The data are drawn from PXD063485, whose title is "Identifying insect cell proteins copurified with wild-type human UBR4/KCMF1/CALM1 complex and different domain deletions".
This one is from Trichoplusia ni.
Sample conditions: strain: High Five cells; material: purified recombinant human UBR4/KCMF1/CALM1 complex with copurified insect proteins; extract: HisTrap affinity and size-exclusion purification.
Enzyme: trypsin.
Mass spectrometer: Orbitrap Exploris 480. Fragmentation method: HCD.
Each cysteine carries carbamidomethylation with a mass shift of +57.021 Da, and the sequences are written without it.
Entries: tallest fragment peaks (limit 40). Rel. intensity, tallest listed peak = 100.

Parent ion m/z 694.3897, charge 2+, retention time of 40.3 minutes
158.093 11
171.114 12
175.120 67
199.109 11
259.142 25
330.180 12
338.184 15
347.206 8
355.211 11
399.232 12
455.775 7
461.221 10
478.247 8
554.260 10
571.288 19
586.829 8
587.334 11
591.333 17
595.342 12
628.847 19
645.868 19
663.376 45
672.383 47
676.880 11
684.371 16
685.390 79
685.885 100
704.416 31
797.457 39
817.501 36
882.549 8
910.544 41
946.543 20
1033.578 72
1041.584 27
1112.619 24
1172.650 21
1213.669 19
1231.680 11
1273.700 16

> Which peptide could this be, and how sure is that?
1. PTRSEIIIMATR - high, 99%

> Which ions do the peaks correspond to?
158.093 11 y1-NH3
171.114 12 a2
175.120 67 y1
199.109 11 b2
259.142 25 y2-NH3
330.180 12 y3-NH3
338.184 15 b3-NH3
347.206 8 y3
355.211 11 b3
399.232 12 b7++
455.775 7 b8++
461.221 10 y4-NH3
478.247 8 y4
554.260 10 b5-NH3
571.288 19 b5
586.829 8 y10-NH3++
587.334 11 y10-NH3++ isotope
591.333 17 y5
595.342 12 y10++
628.847 19 none
645.868 19 y11++
663.376 45 none
672.383 47 none
676.880 11 none
684.371 16 b6
685.390 79 precursor-H2O++
685.885 100 precursor-NH3++
704.416 31 y6
797.457 39 b7
817.501 36 y7
882.549 8 a8
910.544 41 b8
946.543 20 y8
1033.578 72 y9
1041.584 27 b9
1112.619 24 b10
1172.650 21 y10-NH3
1213.669 19 b11
1231.680 11 none
1273.700 16 y11-NH3

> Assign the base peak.
m/z 685.885, ion precursor-NH3++, the whole peptide after loss of ammonia.

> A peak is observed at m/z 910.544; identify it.
The ion observed at m/z 910.544 is b8. It represents the first 8 residues (PTRSEIII), charge 1+.